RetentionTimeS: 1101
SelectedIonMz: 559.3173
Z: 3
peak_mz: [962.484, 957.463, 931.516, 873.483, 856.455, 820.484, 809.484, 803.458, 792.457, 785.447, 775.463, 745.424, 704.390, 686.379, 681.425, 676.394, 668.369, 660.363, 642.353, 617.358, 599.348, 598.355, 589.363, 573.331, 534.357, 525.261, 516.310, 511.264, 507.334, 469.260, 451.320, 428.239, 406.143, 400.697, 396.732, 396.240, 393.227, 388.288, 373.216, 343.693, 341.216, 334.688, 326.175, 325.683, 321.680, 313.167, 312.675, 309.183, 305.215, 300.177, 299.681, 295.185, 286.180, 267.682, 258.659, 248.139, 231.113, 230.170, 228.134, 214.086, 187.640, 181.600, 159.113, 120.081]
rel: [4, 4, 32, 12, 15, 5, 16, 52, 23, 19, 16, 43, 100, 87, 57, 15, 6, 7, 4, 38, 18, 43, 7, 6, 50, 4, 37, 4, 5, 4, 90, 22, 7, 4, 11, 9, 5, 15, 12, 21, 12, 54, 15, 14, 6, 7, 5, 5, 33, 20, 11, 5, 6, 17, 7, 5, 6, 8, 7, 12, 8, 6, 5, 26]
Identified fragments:
- b4, 704.390
- y1, 451.320
- b4-18, 686.379
- y3-64, 681.425
- b5, 803.458
- y2-64, 534.357
- y2, 598.355
- y3, 745.424
- b3, 617.358
- b2, 516.310
- cleaved tag, 305.215
- b6, 931.516
- Imm-F, 120.081
- b5-18, 785.447
- b3-18, 599.348
- y2-64^2, 267.682
- y4-64, 809.484
- a5, 775.463
- y4-17, 856.455
- a4, 676.394
- y3-64^2, 341.216
- y3^2, 373.216
- y4, 873.483
- y2^2, 299.681
- a3, 589.363
- int. VQ, 228.134
Candidates:
- [TMTpro]-PNTSVQFM[Oxidation]K[TMTpro] - 99%
Theoretical neutral mass: 1674.9260 Da
Precursor mass error: +2.4 ppm
Intensity explained: 70%
Bond coverage: 7 of 8
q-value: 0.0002
Organism: Mus musculus
Neutral mass: 1674.930 Da
Order not shown by the fragments: P1-N2

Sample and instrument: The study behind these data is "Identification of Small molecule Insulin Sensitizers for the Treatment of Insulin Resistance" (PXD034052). Organism of origin: Mus musculus. Experimental condition: multiplex: pooled TMTpro-16plex channels of mixed experimental conditions. Digestion enzyme: trypsin. The fragmentation method was HCD, and the measurements were made on Orbitrap Eclipse.